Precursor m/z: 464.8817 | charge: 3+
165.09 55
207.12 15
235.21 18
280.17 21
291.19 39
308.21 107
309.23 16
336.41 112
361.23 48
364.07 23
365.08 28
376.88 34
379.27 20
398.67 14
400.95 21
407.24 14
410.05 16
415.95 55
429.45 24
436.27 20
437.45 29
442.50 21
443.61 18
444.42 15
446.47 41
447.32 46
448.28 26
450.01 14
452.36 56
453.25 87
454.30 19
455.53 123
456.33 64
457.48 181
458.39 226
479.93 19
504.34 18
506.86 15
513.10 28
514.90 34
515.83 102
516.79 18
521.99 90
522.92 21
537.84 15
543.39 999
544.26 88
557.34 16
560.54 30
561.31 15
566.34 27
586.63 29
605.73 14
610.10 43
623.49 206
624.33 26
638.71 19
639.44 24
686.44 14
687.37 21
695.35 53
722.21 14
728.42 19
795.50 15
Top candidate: FC(cam)GDLEPGEGRR - high
Modified residues: carbamidomethylation on C2; Calculated monoisotopic mass: 1391.6252 Da; Error: -1.4 ppm; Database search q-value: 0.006; Neutral mass: 1391.623 Da
Marked peaks: 280.17 -> a2 | 308.21 -> b2 | 336.41 -> y6++ | 365.08 -> b3 | 457.48 -> y8++ | 514.90 -> y9++ | 543.39 -> y10++ | 623.49 -> y11++

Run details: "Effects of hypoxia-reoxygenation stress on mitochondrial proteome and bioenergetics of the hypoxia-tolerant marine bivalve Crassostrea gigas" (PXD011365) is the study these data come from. Sampled organism(s): Magallana gigas. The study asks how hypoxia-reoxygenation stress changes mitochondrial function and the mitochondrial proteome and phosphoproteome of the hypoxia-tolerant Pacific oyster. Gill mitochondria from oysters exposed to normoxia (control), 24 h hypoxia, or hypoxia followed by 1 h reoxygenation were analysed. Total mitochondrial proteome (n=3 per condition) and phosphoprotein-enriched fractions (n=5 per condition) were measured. Sample details: material: gill mitochondria; extract: phosphoprotein-enriched mitochondrial proteins. The peptides result from digestion with trypsin. MS2 resolution: low (0.5 m/z tolerance).